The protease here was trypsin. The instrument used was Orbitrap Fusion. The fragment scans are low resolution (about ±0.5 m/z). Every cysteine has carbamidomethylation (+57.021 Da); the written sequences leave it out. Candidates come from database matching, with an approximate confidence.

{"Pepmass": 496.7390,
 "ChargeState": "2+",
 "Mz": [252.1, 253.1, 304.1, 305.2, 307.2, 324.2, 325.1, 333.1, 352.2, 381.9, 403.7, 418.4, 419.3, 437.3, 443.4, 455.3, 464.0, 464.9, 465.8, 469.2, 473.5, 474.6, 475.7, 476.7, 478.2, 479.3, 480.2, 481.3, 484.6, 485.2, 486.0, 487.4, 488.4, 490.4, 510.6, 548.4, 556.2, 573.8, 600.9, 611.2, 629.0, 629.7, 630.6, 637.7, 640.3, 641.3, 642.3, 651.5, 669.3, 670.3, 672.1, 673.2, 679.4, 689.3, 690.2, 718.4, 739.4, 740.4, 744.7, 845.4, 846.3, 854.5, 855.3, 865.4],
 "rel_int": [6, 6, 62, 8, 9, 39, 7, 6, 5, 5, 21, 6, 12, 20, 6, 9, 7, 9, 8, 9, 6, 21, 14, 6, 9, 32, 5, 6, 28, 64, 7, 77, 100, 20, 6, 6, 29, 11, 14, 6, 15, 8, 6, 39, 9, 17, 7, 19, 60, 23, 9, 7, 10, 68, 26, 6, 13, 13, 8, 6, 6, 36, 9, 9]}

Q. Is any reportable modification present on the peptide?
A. Negative.

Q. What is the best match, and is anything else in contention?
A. WHIHDER, very strong

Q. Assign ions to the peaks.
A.
m/z 304.1: y2
m/z 324.2: b2
m/z 403.7: y6^2
m/z 419.3: b3-H2O or y3
m/z 437.3: b3
m/z 487.4: p-H2O^2
m/z 556.2: y4
m/z 669.3: y5
m/z 670.3: y5 M+1
m/z 689.3: b5
m/z 690.2: b5 M+1

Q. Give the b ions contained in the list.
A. b2, b3 and b5.

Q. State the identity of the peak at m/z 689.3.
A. m/z 689.3 represents b5, namely the first 5 residues (WHIHD), charge 1+.